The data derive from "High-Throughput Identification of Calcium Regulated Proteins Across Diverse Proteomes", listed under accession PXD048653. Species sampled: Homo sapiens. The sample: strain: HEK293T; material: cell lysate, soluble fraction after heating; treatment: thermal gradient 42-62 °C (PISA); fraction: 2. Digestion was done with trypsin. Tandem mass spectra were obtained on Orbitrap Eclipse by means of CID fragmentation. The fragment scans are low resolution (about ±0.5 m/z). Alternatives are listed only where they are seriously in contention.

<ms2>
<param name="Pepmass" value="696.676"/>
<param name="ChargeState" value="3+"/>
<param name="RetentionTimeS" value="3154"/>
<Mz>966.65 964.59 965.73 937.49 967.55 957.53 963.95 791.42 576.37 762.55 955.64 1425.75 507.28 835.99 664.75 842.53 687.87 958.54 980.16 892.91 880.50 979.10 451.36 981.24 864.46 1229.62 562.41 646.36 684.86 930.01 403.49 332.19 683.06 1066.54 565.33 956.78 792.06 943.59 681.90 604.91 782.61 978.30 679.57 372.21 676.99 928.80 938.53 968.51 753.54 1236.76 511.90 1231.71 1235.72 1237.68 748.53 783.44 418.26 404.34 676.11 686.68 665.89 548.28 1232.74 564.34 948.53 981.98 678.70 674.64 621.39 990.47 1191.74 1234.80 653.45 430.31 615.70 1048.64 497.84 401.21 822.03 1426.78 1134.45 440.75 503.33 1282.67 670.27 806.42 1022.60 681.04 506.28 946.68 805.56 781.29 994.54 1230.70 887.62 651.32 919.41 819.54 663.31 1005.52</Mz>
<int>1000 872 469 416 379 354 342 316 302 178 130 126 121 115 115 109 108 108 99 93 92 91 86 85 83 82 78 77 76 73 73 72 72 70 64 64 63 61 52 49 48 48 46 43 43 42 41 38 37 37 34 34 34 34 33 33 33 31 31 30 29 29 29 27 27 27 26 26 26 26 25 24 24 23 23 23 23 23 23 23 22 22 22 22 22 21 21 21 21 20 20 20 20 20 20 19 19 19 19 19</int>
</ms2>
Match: [TMTpro]-SDRPVYEGPSMFGGER 0.99
Modified residues: a TMTpro tag on the N-terminus | Formula: C84[13C]7H139N23[15N]2O29S | Calculated monoisotopic mass: 2087.0067 Da | Share of listed intensity explained: 34% | Cleavages seen: 13 of 15 | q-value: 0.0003 | Protein: YLP motif-containing protein 1 (YLPM1, P49750) | Species: Homo sapiens | Neutral mass: 2087.006 Da | Order taken from the database: S1-D2, S10-M11
Assigned peaks:
418.26: y4
565.33: y5
880.50: y8
440.75: y8²⁺
937.49: y9
1066.54: y10
1229.62: y11
664.75: y12²⁺
1425.75: y13
791.42: y14²⁺
507.28: b2
663.31: b3
1022.60: b6
576.37: b7²⁺
604.91: b8²⁺
653.45: b9²⁺
762.55: b11²⁺
835.99: b12²⁺
864.46: b13²⁺
892.91: b14²⁺
957.53: b15²⁺
842.53: b5-NH3
687.87: b10-H2O²⁺
938.53: y9 13C
1230.70: y11 13C
1426.78: y13 13C